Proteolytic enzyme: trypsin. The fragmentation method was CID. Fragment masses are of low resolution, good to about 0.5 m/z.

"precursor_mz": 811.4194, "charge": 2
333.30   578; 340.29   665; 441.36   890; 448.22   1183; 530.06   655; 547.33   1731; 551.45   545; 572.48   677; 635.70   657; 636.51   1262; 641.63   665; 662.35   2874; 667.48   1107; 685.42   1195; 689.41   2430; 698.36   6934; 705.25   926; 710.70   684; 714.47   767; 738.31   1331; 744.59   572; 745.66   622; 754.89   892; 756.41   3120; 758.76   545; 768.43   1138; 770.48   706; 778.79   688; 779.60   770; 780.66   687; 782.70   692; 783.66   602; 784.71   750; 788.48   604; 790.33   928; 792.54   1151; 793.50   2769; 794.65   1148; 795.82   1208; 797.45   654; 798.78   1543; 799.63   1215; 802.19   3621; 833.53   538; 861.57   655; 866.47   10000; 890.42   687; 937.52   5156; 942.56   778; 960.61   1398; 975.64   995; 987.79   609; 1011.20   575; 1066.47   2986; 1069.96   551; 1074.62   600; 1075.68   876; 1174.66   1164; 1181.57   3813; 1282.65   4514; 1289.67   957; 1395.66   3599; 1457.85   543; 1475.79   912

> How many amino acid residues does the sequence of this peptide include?
15 amino acid residues.

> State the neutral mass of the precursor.
In daltons, 1620.824, from (m/z − 1.00728) × 2.

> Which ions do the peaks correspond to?
y3 +SVK at 333.30; y4 +D at 448.22; y5 +V at 547.33; y6 +D at 662.35; y8 +GF at 866.47; y9 +A at 937.52; y10 +E at 1066.47; y11 +D at 1181.57; y12 +T at 1282.65; y13 +L at 1395.66; y13^2 at 698.36; y14^2 +I at 754.89; b3 +LIL at 340.29; b4 +T at 441.36; b6 +DE at 685.42; b7 +A at 756.41; b9 +GF at 960.61; b10 +D at 1075.68; b11 +V at 1174.66; b12 +D at 1289.67; b14 +SV at 1475.79; y13-18^2 at 689.41; b6-18 at 667.48; b9-18 at 942.56; b14-18 at 1457.85; p-18^2 at 802.19

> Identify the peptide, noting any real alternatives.
LILTDEAGFDVDSVK - near certain

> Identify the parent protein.
Alpha-glucosidase (SAMN02745229_02844, A0A1M5ZZ77, Butyrivibrio fibrisolvens), residues 657 to 671.

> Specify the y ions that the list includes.
y3, y4, y5, y6, y8, y9, y10, y11, y12, y13 and y14.

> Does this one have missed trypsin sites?
No.